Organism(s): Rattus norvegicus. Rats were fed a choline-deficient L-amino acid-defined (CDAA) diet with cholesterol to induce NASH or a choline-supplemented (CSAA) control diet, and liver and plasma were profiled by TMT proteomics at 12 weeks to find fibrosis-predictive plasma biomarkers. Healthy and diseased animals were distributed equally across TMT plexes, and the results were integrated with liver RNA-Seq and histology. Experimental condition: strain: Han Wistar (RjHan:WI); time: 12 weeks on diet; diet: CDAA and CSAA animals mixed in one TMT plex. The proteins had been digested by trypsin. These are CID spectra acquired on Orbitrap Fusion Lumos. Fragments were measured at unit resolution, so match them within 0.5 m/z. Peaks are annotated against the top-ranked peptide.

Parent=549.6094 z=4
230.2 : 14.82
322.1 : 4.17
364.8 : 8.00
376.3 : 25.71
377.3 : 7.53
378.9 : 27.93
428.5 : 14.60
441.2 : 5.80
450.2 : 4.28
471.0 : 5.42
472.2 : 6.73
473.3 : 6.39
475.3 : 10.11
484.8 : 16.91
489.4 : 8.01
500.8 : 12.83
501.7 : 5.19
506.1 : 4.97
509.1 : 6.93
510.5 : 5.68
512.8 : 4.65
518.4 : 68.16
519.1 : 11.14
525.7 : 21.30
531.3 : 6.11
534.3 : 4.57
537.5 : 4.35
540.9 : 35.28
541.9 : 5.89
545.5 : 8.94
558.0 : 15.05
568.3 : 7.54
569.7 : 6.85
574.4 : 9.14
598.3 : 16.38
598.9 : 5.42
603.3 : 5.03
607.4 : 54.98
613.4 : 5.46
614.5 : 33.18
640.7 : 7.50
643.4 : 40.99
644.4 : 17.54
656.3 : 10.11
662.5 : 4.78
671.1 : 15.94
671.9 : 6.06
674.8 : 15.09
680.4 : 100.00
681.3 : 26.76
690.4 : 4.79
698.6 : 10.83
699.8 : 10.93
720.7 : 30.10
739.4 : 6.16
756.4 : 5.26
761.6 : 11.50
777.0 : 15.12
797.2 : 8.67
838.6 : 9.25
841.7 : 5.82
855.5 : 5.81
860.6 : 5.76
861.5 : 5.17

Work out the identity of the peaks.
376.3 [y1+]; 377.3 [y1+ 13C]; 378.9 [b4++]; 428.5 [b5++]; 484.8 [b6++]; 489.4 [y2+]; 518.4 [b9+++]; 545.5 [precursor-H2O++++]; 558.0 [y6++]; 598.3 [b8++ or y12-H2O+++]; 607.4 [b12+++]; 614.5 [y7++]; 643.4 [y4+]; 644.4 [y4+ 13C]; 671.1 [y8++]; 720.7 [y9++]; 739.4 [b4-NH3+]; 756.4 [b4+]; 777.0 [b9++]; 838.6 [b5-NH3+]; 841.7 [y11++]; 855.5 [b5+]

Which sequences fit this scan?
- [+229.1629]-RQLEVILNK[+229.1629]PGLK[+229.1629] (prob. 99%)

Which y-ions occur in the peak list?
y1, y2, y4, y6, y7, y8, y9 and y11.

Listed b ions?
b4, b5, b6, b9 and b12.